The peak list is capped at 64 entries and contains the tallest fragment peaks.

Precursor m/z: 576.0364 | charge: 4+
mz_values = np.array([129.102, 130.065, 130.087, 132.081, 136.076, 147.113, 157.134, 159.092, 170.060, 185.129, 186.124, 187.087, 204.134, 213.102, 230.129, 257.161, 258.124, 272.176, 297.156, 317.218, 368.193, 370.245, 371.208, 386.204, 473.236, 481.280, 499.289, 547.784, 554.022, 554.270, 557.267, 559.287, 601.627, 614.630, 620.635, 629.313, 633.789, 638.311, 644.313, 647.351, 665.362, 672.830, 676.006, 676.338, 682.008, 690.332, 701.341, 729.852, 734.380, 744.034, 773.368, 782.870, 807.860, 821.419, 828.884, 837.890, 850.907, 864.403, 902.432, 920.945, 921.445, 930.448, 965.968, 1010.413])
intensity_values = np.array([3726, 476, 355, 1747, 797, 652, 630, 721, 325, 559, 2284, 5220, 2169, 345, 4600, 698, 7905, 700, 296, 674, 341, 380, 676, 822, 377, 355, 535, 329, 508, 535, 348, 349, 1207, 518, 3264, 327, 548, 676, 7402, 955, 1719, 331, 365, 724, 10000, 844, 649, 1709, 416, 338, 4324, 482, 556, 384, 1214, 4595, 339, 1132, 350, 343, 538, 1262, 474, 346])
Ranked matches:
* AWIAGKESGGSYSARN[+0.9840]GQYIGK, probability 98%
Modifications: deamidation on N16; Calculated monoisotopic mass: 2300.1186 Da; Bonds covered: 16 of 21; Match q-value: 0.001; Order taken from the database: S13-N16, G17-Y19
What each peak is:
mz,ion
129.102,y1-H2O
130.087,y1-NH3
136.076,immonium Y
147.113,y1
157.134,IA-CO internal
159.092,immonium W
185.129,IA internal
186.124,y2-H2O
204.134,y2
230.129,a2
257.161,AGK internal
258.124,b2
317.218,y3
370.245,IAGK internal
371.208,b3
386.204,AGKE internal
547.784,y10++
601.627,y17+++
620.635,y18+++
629.313,y11++
644.313,y19+++
665.362,y6
672.830,y12++
682.008,y20+++
701.341,y13++
729.852,y14++
744.034,y21+++
773.368,y15++
828.884,y16-H2O++
837.890,y16++
902.432,b18-H2O++
921.445,y18-H2O++
930.448,y18++
965.968,y19++

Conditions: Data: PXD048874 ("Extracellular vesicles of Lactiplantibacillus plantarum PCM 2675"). EVs from cells on MRS agar by differential centrifugation; 20 µg protein in SDS Tris buffer, sonicated, TCA precipitated, Trypsin/Lys-C digested; nanoLC (UltiMate 3000) with Q Exactive HF, data-dependent MS/MS. Conditions of this sample: organism: Lactiplantibacillus plantarum; strain: PCM 2675; material: extracellular vesicles; medium: MRS agar. Cleavage enzyme: trypsin. Acquisition was done on Q Exactive HF.